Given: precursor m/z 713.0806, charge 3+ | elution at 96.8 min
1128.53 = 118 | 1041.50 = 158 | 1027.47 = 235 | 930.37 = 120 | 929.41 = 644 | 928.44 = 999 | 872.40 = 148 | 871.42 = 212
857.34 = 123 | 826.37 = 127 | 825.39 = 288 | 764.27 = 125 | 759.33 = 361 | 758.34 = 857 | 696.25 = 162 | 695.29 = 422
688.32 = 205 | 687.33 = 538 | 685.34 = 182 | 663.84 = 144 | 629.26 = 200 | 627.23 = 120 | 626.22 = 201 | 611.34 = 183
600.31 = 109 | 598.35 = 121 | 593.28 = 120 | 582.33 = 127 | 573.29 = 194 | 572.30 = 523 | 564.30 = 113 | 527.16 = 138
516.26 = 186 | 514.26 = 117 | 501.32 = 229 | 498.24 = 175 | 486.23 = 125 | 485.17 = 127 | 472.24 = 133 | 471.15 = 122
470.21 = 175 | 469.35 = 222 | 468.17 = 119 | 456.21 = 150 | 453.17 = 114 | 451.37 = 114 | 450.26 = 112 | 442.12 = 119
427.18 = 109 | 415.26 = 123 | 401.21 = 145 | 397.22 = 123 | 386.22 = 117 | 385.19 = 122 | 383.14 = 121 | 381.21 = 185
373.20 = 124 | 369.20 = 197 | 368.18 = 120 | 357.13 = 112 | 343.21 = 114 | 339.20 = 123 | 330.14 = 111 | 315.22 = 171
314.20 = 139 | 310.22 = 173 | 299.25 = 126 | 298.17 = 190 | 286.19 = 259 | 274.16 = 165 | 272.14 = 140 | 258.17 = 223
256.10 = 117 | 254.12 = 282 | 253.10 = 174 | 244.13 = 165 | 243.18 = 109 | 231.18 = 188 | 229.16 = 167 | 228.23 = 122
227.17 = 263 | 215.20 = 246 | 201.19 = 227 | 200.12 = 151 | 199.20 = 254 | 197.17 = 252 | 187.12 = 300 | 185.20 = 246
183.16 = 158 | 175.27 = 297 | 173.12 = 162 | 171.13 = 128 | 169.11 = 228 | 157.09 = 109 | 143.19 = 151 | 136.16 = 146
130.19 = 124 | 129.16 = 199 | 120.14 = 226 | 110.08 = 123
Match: LTTAELPVLASLGIADAQVVR 99%
PTMs: none
Chemical formula: C95H165N25O30
Calculated mass: 2136.2154 Da
Precursor mass error: +2.1 ppm
Cleavages seen: 14 of 20
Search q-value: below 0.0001
Precursor neutral mass: 2136.220 Da
Assignments:
- y1-H2O, 157.09
- a2, 187.12
- y2-H2O, 256.10
- y2, 274.16
- b3-H2O, 298.17
- b4-H2O, 369.20
- y3, 373.20
- b5-H2O, 498.24
- y4, 501.32
- b5, 516.26
- y5, 572.30
- y5 isotope, 573.29
- y12²⁺, 600.31
- b6, 629.26
- y6, 687.33
- y6 isotope, 688.32
- y7, 758.34
- y7 isotope, 759.33
- b8, 825.39
- b8 isotope, 826.37
- y8, 871.42
- y8 isotope, 872.40
- y9, 928.44
- y9 isotope, 929.41
- y10, 1041.50
- y11, 1128.53

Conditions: The sample derives from Salmonella phage SPN3US. Conditions of this sample: material: cells; medium: M9CA medium with glucose. Proteins were proteolysed with trypsin. The experiment used Orbitrap Fusion Lumos as its mass spectrometer. Low-resolution MS/MS; allow 0.5 m/z on fragment masses.